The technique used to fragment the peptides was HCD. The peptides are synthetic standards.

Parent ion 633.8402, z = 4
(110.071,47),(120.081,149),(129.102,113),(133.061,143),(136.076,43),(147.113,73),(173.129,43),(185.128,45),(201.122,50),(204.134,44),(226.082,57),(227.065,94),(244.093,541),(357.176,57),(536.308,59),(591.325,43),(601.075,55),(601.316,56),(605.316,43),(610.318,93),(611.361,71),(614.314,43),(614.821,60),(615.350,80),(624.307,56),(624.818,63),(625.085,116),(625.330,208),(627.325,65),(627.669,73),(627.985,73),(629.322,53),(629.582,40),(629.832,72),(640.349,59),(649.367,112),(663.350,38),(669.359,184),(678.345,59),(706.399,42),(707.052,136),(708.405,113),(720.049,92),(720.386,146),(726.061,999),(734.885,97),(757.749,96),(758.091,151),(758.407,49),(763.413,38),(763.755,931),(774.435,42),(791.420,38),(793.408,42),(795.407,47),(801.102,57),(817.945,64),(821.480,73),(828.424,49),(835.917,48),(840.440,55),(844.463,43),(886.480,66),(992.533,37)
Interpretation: DQLGLSFHSHLPELHIFQTKGK (very strong, 99%)
Molecular formula: C116H178N32O32
Calculated mass: 2531.3285 Da
Stretches of unproven order: D1-Q2, H8-S9, H10-L11, P12-H15, F17-K20
Labelled peaks:
110.071,Imm-H
120.081,Imm-F
129.102,y1-H2O
147.113,y1
173.129,int(LS-CO)
201.122,int(LS)
204.134,y2
226.082,b2-H2O
227.065,b2-NH3
244.093,b2
357.176,b3
591.325,y15 3+
614.314,b6
629.582,prec-NH3 4+
629.832,prec-NH3 4+ iso1
640.349,y16 3+
649.367,y11 2+
669.359,y17 3+
707.052,y18 3+
708.405,y6
726.061,y19 3+
763.755,y20 3+
774.435,y13 2+
821.480,y7
886.480,y15 2+